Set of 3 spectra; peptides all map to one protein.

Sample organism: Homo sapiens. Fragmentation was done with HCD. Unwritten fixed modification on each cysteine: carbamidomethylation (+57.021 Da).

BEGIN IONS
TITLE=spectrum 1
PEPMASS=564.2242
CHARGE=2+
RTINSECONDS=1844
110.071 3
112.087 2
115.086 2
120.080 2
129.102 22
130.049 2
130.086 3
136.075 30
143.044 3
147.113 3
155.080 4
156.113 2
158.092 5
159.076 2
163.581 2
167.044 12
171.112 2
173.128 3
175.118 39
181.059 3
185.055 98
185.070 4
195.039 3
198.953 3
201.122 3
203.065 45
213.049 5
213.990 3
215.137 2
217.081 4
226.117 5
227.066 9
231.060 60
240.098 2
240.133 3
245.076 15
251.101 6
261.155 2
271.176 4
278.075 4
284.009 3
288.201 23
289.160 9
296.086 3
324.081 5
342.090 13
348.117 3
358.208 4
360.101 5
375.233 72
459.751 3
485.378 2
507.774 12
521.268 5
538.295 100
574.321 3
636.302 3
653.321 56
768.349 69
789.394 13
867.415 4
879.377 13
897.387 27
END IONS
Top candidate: DDEDDYSLR
Probability: 99%
Fragment assignments:
| m/z | ion |
|---|---|
| 538.30 | y4 |
| 375.23 | y3 |
| 768.35 | y6 |
| 231.06 | b2 |
| 653.32 | y5 |
| 203.07 | a2 |
| 175.12 | y1 |
| 136.08 | Imm-Y |
| 897.39 | y7 |
| 288.20 | y2 |
| 245.08 | internal DE |
| 342.09 | b3-H2O |
| 879.38 | y7-H2O |
| 227.07 | internal DE-H2O |
| 251.10 | internal YS |
| 360.10 | b3 |
| 158.09 | y1-NH3 |
| 213.05 | b2-H2O |
| 521.27 | y4-NH3 |
| 358.21 | y3-NH3 |
| 217.08 | internal DE-CO |
| 271.18 | y2-NH3 |
| 173.13 | internal SL-CO |
| 201.12 | internal SL |
| 112.09 | Imm-R-NH3 |

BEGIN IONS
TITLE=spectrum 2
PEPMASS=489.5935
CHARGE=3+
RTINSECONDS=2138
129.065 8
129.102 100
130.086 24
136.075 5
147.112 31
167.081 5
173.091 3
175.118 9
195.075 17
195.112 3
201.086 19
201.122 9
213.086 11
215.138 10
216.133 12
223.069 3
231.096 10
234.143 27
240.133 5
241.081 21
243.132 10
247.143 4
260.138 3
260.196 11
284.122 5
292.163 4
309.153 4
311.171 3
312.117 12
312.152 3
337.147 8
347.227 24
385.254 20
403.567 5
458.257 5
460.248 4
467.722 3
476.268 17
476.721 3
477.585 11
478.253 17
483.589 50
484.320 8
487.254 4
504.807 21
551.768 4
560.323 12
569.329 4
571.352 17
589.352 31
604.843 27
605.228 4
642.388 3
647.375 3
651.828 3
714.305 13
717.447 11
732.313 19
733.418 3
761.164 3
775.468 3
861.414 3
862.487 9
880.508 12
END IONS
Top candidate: EEAEKYKLELSK
Probability: 99%
Fragment assignments:
| m/z | ion |
|---|---|
| 129.10 | y1-H2O |
| 483.59 | p-H2O^3 |
| 147.11 | y1 |
| 589.35 | y5 |
| 234.14 | y2 |
| 604.84 | y10^2 |
| 130.09 | y1-NH3 |
| 347.23 | y3 |
| 241.08 | b2-H2O |
| 504.81 | y8^2 |
| 732.31 | b6-H2O |
| 201.09 | internal EA |
| 476.27 | y4 |
| 312.12 | b3-H2O |
| 880.51 | y7 |
| 560.32 | y9-H2O^2 |
| 216.13 | y2-H2O |
| 717.45 | y6 |
| 243.13 | internal LE |
| 215.14 | internal LE-CO |
| 231.10 | a2 |
| 201.12 | internal LS |
| 403.57 | y10^3 |
| 458.26 | y4-H2O |
| 136.08 | Imm-Y |
| 487.25 | b8-H2O^2 |
| 569.33 | y9^2 |
| 551.77 | b9-H2O^2 |
| 292.16 | internal KY |
| 173.09 | internal EA-CO |
| 651.83 | b11-H2O^2 |

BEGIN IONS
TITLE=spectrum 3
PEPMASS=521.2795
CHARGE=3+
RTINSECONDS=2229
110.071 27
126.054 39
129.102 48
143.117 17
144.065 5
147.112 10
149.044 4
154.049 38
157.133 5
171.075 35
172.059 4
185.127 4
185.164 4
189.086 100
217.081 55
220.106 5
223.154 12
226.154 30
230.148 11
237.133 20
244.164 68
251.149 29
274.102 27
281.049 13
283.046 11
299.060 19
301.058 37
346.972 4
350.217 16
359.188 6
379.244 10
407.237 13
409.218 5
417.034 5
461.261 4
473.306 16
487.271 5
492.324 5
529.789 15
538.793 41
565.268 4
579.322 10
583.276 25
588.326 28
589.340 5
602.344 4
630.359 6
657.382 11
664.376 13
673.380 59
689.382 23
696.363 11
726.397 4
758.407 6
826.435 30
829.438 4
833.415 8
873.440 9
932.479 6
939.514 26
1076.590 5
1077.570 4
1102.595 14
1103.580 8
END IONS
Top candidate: SEGIVHLHSETKPK
Probability: 99%
Fragment assignments:
| m/z | ion |
|---|---|
| 189.09 | a2 |
| 244.16 | y2 |
| 673.38 | y12^2 |
| 217.08 | b2 |
| 129.10 | y1-H2O |
| 538.79 | y9^2 |
| 826.44 | y7 |
| 226.15 | y2-H2O |
| 251.15 | internal HL |
| 588.33 | y10^2 |
| 274.10 | b3 |
| 110.07 | Imm-H |
| 939.51 | y8 |
| 689.38 | y6 |
| 237.13 | internal VH |
| 350.22 | internal IVH |
| 473.31 | y4 |
| 529.79 | y9-H2O^2 |
| 407.24 | internal GIVH |
| 664.38 | y12-H2O^2 |
| 223.15 | internal HL-CO |
| 230.15 | internal TK |
| 147.11 | y1 |
| 579.32 | y10-H2O^2 |
| 359.19 | internal ETK |
| 487.27 | internal VHLH |
| 602.34 | y5 |
| 461.26 | y8-H2O^2 |

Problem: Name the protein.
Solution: Testis-expressed protein 9 (TEX9, Q8N6V9).

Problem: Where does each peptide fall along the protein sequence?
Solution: DDEDDYSLR (80-88), SEGIVHLHSETKPK (93-106), EEAEKYKLELSK (304-315).

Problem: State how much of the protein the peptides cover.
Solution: Together they cover 35 out of 391 residues (9%).